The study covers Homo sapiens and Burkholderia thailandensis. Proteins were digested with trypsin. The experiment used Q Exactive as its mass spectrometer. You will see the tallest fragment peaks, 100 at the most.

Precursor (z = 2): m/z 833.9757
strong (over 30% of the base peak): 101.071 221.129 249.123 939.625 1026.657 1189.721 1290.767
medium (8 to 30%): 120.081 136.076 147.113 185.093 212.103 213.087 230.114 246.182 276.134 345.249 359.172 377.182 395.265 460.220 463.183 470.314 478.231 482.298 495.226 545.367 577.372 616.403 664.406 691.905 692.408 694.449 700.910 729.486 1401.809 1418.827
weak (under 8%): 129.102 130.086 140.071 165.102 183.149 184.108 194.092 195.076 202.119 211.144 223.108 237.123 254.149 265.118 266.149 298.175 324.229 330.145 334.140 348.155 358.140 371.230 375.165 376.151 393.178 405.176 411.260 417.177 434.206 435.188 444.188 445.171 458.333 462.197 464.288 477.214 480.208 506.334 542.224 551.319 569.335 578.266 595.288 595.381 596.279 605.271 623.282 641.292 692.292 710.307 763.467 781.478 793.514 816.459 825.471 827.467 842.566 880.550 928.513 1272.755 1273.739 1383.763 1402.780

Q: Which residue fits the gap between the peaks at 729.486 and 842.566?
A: A difference of 113.080 is observed; it matches leucine or isoleucine (L/I), residue mass 113.084.

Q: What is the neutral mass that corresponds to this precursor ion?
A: 1665.937 Da, from (m/z − 1.00728) × 2.

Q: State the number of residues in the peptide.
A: The peptide has 15 residues.

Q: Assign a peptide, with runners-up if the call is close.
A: {"TFQTYSPLLASIVVK": "secure, 99%"}

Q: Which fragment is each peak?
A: 939.63 y9, 1026.66 y10, 221.13 a2, 101.07 immonium Q, 1189.72 y11, 1290.77 y12, 249.12 b2, 700.91 y13-H2O 2+, 377.18 b3, 212.10 internal QT-H2O, 230.11 internal QT, 616.40 y6, 460.22 b4-H2O, 545.37 y5, 478.23 b4, 120.08 immonium F, 729.49 y7, 276.13 internal FQ, 246.18 y2, 470.31 y9 2+, 345.25 y3, 147.11 y1, 482.30 internal PLLAS, 136.08 immonium Y, 395.27 internal PLLA, 1418.83 y13, 359.17 b3-H2O, 1401.81 y13-NH3, 185.09 internal SP, 348.16 internal YSP, 623.28 b5-H2O, 458.33 y4, 202.12 internal QT-CO, 324.23 internal PLL, 211.14 internal PL, 375.17 internal QTY-H2O, 595.38 internal PLLASI, 183.15 internal PL-CO, 130.09 y1-NH3, 710.31 b6-H2O, 265.12 internal TY, 842.57 y8, 1272.76 y12-H2O, 330.15 internal YSP-H2O, 411.26 internal SPLL, 298.18 internal SPL, 371.23 internal ASIV, 641.29 b5, 480.21 internal QTYS, 237.12 internal TY-CO, 129.10 y1-H2O, 1273.74 y12-NH3, 393.18 internal QTY

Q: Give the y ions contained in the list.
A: y1, y2, y3, y4, y5, y6, y7, y8, y9, y10, y11, y12 and y13.

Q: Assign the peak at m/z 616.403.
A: The peak at m/z 616.403 is y6: the last 6 residues (ASIVVK), charge 1+.

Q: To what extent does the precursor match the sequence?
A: Against the calculated m/z of 833.9744, the error is +1.6 ppm.